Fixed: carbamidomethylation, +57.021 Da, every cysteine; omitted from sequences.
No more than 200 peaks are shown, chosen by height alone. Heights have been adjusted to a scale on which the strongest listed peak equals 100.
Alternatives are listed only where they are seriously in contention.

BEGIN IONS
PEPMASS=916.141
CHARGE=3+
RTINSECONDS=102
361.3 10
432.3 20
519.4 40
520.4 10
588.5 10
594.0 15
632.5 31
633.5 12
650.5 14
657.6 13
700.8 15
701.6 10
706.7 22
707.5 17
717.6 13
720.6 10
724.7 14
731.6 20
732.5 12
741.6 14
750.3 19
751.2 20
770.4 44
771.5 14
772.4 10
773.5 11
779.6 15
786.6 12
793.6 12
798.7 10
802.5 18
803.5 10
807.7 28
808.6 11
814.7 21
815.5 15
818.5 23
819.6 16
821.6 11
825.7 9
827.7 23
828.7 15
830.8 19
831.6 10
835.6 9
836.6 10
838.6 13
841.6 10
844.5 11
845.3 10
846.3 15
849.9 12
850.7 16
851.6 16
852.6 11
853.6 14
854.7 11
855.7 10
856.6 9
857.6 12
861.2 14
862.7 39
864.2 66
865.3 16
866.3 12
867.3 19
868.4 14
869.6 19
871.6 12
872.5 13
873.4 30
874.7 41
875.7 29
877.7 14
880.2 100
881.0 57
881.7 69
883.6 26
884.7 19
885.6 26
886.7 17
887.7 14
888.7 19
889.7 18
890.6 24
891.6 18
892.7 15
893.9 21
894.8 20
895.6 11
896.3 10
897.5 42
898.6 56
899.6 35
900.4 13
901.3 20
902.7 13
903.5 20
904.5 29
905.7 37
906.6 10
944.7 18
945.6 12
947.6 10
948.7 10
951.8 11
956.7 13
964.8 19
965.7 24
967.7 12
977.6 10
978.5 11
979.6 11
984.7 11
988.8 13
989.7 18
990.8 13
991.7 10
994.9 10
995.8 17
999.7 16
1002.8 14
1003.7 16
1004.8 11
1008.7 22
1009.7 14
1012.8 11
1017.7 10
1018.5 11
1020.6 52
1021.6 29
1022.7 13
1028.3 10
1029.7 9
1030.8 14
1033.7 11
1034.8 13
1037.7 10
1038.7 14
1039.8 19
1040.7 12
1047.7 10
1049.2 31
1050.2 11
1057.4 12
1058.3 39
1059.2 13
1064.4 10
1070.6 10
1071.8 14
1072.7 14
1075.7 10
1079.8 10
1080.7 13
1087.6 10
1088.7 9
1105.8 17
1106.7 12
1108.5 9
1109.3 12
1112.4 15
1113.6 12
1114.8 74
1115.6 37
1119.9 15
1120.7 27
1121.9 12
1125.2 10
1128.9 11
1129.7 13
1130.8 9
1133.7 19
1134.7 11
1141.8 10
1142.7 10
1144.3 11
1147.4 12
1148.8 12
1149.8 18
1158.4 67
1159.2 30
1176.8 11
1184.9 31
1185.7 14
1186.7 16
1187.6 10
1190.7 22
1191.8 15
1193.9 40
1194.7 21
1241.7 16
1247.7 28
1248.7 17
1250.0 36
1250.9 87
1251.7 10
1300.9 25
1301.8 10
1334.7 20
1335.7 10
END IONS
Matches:
* SHLMSDVPYGVLLSGGLDSSVISAITK (90%)
Mods: none
Formula: C121H200N30O40S
Calculated monoisotopic mass: 2745.4259 Da
Explained intensity: 27%
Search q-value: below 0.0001
Stretches of unproven order: S1-D6, P8-G10
Peak annotations: y3 (361.3), y4 (432.3), y5 (519.4), y6 (632.5), y7 (731.6), y8 (818.5), y9 (905.7), y10 (1020.6), y11 (1133.7), y12 (1190.7), y13 (1247.7), y14 (1334.7), y21++ (1038.7), b7 (770.4), b10 (1087.6), b11 (1186.7), b17++ (864.2), b20++ (1008.7), b21++ (1058.3), b22++ (1114.8), b23++ (1158.4), b24++ (1193.9), b25++ (1250.0), b26++ (1300.9), b21-H2O++ (1049.2), b24-H2O++ (1184.9), y5 isotope (520.4), y6 isotope (633.5), y7 isotope (732.5), b7 isotope (771.5), y8 isotope (819.6), y9 isotope (906.6), y10 isotope (1021.6), y11 isotope (1134.7), b11 isotope (1187.6), y12 isotope (1191.8), y13 isotope (1248.7), y14 isotope (1335.7)

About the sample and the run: Digest: trypsin. Instrument of acquisition: LTQ Orbitrap Velos. Fragment m/z values are accurate only to about 0.5.